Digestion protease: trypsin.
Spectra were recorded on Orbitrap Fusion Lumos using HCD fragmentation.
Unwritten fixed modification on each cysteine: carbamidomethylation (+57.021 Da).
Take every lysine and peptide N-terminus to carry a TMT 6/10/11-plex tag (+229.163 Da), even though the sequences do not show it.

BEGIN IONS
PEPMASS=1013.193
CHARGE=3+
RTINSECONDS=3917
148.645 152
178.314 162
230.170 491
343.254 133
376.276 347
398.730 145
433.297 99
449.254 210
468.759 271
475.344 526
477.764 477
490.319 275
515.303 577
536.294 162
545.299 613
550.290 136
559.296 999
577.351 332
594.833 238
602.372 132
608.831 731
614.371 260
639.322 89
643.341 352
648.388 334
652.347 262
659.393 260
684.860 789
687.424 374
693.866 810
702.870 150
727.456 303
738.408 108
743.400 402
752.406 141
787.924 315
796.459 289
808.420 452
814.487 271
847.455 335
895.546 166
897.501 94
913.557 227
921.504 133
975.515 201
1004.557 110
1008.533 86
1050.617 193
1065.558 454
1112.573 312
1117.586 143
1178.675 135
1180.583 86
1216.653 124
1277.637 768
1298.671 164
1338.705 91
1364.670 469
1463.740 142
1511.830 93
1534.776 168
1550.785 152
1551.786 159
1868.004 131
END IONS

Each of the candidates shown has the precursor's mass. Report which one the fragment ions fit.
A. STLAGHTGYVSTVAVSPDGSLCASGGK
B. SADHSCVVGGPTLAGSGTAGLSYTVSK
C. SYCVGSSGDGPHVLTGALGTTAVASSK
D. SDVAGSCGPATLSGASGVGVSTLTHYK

Selected: A, STLAGHTGYVSTVAVSPDGSLCASGGK.

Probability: 0.99
Assigned peaks:
  559.296 b9^2+
  693.866 b12-H2O^2+
  1277.637 y11
  608.831 b10^2+
  230.170 tag ion
  477.764 b8^2+
  1364.670 y12
  1065.558 y9
  808.420 y6
  743.400 b13-H2O^2+
  643.341 b11-H2O^2+
  376.276 y1
  648.388 y5
  577.351 y4
  787.924 b14^2+
  796.459 b6
  490.319 y3
  468.759 b8-H2O^2+
  652.347 b11^2+
  659.393 b5
  449.254 b7^2+
  1534.776 y14
  702.870 b12^2+
  398.730 b6^2+
  1117.586 b9
  1463.740 y13
  752.406 b13^2+
  550.290 b9-H2O^2+
  921.504 y7
  602.372 b4
  1216.653 b10
  433.297 y2
  897.501 b7
  639.322 y11^2+
  1008.533 y8
  1180.583 y10
Likely interfering peptide: LGDVISVHQCPDVK, charge 2, m/z 1013.07; its peaks: y2 475.344, b3 515.303, b4 614.371, y4 687.424, b5 727.456, b6 814.487, y5 847.455, b7 913.557, y6 975.515, b8 1050.617, y7 1112.573, b9 1178.675, y9 1298.671, b10 1338.705, b12 1550.785